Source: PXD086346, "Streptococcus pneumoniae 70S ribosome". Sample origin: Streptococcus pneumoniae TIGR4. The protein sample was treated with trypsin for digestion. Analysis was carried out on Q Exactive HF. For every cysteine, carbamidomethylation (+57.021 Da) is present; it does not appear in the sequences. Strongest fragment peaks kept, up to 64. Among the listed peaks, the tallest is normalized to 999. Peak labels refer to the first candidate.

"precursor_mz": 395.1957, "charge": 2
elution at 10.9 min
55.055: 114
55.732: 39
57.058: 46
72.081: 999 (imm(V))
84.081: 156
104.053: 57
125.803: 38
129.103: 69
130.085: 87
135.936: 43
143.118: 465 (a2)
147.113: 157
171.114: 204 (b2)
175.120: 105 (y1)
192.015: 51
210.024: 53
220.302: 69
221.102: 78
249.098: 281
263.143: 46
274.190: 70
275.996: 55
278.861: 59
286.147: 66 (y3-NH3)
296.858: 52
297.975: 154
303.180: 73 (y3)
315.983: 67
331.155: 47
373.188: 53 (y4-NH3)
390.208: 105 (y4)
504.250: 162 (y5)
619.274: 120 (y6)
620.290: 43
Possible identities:
1. VADNSGAR [99%]
Formula: C30H52N12O13
Calculated monoisotopic mass: 788.3777 Da
Error: -1.1 ppm
Explained intensity: 55%
Protein's organism: Streptococcus pneumoniae
Neutral mass: 788.377 Da
Order taken from the database: V1-A2, G6-A7